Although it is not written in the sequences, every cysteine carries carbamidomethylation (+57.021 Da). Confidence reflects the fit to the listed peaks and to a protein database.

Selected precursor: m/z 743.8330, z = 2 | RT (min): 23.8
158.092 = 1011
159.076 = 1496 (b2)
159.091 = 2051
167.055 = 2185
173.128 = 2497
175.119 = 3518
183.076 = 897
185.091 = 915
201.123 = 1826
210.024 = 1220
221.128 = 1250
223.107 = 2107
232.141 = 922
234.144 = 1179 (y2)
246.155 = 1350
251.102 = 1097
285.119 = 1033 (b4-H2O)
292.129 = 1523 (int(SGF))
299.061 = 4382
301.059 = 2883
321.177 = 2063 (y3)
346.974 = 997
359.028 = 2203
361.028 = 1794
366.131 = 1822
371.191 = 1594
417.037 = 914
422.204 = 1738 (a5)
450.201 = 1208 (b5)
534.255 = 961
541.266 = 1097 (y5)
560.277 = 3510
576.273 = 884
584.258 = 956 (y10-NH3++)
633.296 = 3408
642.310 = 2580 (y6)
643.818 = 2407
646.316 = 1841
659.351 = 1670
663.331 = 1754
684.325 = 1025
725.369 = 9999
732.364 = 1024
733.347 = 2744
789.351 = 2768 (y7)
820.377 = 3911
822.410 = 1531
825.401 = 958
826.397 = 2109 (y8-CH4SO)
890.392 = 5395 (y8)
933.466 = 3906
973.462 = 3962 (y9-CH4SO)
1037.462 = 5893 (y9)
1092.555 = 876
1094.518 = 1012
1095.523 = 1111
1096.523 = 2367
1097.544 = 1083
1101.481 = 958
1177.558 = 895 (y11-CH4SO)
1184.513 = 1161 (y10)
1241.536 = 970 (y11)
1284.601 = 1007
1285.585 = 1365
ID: ASSGFFTM[Oxidation]TGYSSK 0.99
Modified residues: oxidation on M8
Elemental formula: C65H95N15O23S
Theoretical neutral mass: 1485.6446 Da
Bond coverage: 10 of 13
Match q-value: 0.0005
Precursor neutral mass: 1485.651 Da
Termini: one end was not made by the enzyme
Residues whose order the peaks leave open: A1-S2, G10-Y11, S13-K14

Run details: The sample was taken from Nicotiana benthamiana. Conditions of this sample: material: leaf; treatment: biotin labelling; time: 2 h; extract: streptavidin enrichment of biotinylated proteins. Digest: trypsin. Recorded with HCD fragmentation (instrument: Q Exactive).